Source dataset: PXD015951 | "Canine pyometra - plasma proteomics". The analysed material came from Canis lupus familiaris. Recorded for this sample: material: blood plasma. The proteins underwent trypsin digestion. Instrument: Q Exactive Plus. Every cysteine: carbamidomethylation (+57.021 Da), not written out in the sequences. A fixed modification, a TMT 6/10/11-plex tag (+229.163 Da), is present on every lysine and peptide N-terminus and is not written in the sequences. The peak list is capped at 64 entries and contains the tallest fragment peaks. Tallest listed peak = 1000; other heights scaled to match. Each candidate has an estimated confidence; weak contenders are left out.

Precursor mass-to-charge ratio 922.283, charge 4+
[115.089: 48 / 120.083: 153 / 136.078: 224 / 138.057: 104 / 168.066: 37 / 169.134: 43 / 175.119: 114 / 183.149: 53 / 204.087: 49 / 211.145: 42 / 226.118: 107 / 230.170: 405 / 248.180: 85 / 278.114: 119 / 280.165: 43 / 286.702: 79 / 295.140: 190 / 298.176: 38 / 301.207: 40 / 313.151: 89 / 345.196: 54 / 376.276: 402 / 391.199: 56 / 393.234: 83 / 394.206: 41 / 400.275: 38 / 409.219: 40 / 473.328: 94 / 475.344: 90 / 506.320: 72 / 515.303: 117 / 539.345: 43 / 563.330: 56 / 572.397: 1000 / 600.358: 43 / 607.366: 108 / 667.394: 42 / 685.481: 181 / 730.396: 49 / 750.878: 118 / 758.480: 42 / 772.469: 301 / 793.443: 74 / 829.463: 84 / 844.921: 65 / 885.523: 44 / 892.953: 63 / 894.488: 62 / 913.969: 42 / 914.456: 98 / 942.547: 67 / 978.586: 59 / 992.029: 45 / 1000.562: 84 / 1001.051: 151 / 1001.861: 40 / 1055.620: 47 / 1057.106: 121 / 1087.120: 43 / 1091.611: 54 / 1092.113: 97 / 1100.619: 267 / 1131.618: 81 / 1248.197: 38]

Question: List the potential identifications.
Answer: AVDQSVLLMKPETELSPQSVYNLLPVK (confidence 0.99)

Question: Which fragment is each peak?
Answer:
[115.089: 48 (?) / 120.083: 153 (?) / 136.078: 224 (imm. Y) / 138.057: 104 (?) / 168.066: 37 (?) / 169.134: 43 (?) / 175.119: 114 (?) / 183.149: 53 (int(LP-CO)) / 204.087: 49 (?) / 211.145: 42 (int(LP)) / 226.118: 107 (int(PQ)) / 230.170: 405 (cleaved tag) / 248.180: 85 (?) / 278.114: 119 (int(YN)) / 280.165: 43 (int(LSP-H2O)) / 286.702: 79 (y3++) / 295.140: 190 (int(SPQ-H2O)) / 298.176: 38 (int(LSP)) / 301.207: 40 (b1+) / 313.151: 89 (int(SPQ)) / 345.196: 54 (?) / 376.276: 402 (y1+) / 391.199: 56 (int(YNL)) / 393.234: 83 (?) / 394.206: 41 (?) / 400.275: 38 (b2+) / 409.219: 40 (?) / 473.328: 94 (?) / 475.344: 90 (y2+) / 506.320: 72 (?) / 515.303: 117 (b3+) / 539.345: 43 (?) / 563.330: 56 (?) / 572.397: 1000 (y3+) / 600.358: 43 (?) / 607.366: 108 (?) / 667.394: 42 (?) / 685.481: 181 (y4+) / 730.396: 49 (b5+) / 750.878: 118 (?) / 758.480: 42 (?) / 772.469: 301 (b10++) / 793.443: 74 (?) / 829.463: 84 (b6+) / 844.921: 65 (?) / 885.523: 44 (b12++) / 892.953: 63 (?) / 894.488: 62 (?) / 913.969: 42 (?) / 914.456: 98 (?) / 942.547: 67 (b7+) / 978.586: 59 (?) / 992.029: 45 (?) / 1000.562: 84 (b14++) / 1001.051: 151 (?) / 1001.861: 40 (?) / 1055.620: 47 (?) / 1057.106: 121 (b15++) / 1087.120: 43 (?) / 1091.611: 54 (b16-H2O++) / 1092.113: 97 (b16-NH3++) / 1100.619: 267 (b16++) / 1131.618: 81 (?) / 1248.197: 38 (?)]

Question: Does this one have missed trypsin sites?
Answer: No missed sites.